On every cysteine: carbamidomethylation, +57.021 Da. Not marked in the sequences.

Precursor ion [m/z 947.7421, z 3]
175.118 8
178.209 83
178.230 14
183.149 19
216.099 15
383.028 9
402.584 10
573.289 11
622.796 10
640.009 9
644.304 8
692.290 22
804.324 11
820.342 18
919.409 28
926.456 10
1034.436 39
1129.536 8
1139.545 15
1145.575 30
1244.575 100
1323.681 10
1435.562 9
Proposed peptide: TNTNVNCPIECFM[Oxidation]PLDVQADREDS [80%] / TNTNVNCP[Oxidation]IECFMPLDVQADREDS [10%]
The site of the modification is ambiguous.
From protein: Fibronectin (FN1, G7N8U7)
Residues: 2452-2475
Protein's organism: Macaca mulatta
Neutral mass: 2840.204 Da
Ions assigned under the best match: y6 (692.29), y7 (820.34), y8 (919.41), y9 (1034.44), y11 (1244.58), y11^2 (622.80), b2 (216.10), b6 (644.30), b7 (804.32)

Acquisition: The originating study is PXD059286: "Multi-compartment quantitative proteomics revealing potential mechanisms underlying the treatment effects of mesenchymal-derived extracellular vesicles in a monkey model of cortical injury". Sample from Macaca mulatta. Experimental condition: material: depleted plasma; health: cortical injury of primary motor cortex; time: 14 days after injury (before second infusion). Digestion of the proteins employed trypsin. Acquisition: HCD on Orbitrap Fusion Lumos.